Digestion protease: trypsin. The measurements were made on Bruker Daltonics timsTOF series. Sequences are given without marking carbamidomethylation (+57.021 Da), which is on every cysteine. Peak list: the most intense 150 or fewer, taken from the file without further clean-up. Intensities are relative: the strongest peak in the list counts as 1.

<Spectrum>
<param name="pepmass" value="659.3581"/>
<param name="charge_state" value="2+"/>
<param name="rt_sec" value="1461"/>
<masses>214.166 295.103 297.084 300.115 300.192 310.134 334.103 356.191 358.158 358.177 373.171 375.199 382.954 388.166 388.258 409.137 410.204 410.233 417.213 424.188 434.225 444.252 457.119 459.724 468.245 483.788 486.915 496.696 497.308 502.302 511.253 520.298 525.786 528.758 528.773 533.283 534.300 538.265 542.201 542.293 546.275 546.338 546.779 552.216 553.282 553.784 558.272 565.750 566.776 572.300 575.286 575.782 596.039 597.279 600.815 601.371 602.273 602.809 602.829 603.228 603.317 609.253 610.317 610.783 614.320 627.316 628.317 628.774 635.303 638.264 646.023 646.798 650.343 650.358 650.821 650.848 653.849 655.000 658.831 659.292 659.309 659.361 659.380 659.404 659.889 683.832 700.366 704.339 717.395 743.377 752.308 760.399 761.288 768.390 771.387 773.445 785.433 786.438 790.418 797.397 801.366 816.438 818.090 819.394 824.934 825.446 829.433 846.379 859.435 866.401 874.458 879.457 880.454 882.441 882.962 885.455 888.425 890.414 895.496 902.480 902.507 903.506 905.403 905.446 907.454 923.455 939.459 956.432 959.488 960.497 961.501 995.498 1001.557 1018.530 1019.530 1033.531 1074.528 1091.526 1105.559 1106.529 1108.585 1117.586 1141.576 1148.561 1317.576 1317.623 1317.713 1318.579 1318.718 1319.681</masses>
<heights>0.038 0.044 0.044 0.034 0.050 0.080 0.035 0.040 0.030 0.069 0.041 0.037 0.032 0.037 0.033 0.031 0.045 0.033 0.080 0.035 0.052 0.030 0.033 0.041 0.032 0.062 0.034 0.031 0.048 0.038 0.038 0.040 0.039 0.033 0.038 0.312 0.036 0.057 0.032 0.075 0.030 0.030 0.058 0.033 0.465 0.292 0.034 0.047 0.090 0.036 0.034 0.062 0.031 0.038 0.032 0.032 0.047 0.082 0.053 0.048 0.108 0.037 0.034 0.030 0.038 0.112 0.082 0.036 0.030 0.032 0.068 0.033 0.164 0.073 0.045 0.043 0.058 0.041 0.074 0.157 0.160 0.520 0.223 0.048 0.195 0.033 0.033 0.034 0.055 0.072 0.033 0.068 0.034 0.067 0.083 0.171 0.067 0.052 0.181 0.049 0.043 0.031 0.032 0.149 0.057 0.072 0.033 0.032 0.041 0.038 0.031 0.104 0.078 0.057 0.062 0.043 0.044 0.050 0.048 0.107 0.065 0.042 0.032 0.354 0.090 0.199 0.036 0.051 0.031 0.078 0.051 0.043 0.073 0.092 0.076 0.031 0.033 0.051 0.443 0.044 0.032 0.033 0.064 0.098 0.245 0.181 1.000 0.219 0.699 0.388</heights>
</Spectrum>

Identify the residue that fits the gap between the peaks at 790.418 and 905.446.
The separation is 115.028, consistent with aspartate (D) at residue mass 115.027.

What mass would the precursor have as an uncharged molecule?
With 1.00728 as the proton mass, (m/z − 1.00728) × 2 = 1316.702 Da.

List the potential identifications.
1) LVSIDEKPNFR, 99%

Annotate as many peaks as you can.
533.28 [y4]; 790.42 [y6]; 905.45 [y7]; 1018.53 [y8]; 1105.56 [y9]; 553.28 [y9²⁺]; 300.19 [b3]; 785.43 [b7]; 572.30 [b10²⁺]; 888.43 [y7-NH3]; 650.36 [p-H2O²⁺]; 659.36 [p²⁺]; 1317.71 [p]; 358.16 [IDE internal]; 373.17 [DEK internal]; 553.78 [y9²⁺ iso1]; 786.44 [b7 iso1]; 1019.53 [y8 iso1]; 1318.72 [p iso1]

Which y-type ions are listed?
y4, y6, y7, y8 and y9.